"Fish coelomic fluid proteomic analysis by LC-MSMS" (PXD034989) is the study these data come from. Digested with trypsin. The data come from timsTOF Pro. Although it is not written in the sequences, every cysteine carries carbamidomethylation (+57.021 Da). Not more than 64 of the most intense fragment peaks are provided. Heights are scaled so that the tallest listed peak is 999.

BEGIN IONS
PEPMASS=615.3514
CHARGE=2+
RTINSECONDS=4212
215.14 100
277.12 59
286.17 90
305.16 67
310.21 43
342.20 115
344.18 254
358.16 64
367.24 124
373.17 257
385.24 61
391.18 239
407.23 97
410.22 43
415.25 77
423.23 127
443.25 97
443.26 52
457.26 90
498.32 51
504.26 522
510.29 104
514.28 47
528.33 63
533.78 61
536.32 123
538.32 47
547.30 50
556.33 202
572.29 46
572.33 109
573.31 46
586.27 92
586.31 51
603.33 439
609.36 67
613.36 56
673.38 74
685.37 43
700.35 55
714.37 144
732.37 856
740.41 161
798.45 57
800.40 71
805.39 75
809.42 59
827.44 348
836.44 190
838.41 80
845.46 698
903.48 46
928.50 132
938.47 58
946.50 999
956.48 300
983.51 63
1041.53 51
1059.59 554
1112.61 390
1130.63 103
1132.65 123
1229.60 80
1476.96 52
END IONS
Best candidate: VALTLEVLEDK
Reliability: very high, 99%
Mods: none; Chemical formula: C55H96N12O19; Calculated mass: 1228.6915 Da; Precursor error: -2.6 ppm; Cleavages seen: 8 of 10; Measured neutral mass: 1228.688 Da; Residues the ladder does not order: E9-K11
Labelled peaks: 391.18 = y3, 504.26 = y4, 603.33 = y5, 732.37 = y6, 845.46 = y7, 423.23 = y7^2, 946.50 = y8, 1059.59 = y9, 1130.63 = y10, 385.24 = b4, 498.32 = b5, 373.17 = y3-H2O, 586.31 = y5-NH3, 714.37 = y6-H2O, 827.44 = y7-H2O, 928.50 = y8-H2O, 1112.61 = y10-H2O, 367.24 = b4-H2O, 609.36 = b6-H2O, 215.14 = int. LT, 286.17 = int. ALT, 342.20 = int. LEV, 358.16 = int. LED, 443.25 = int. TLEV, 457.26 = int. LTLE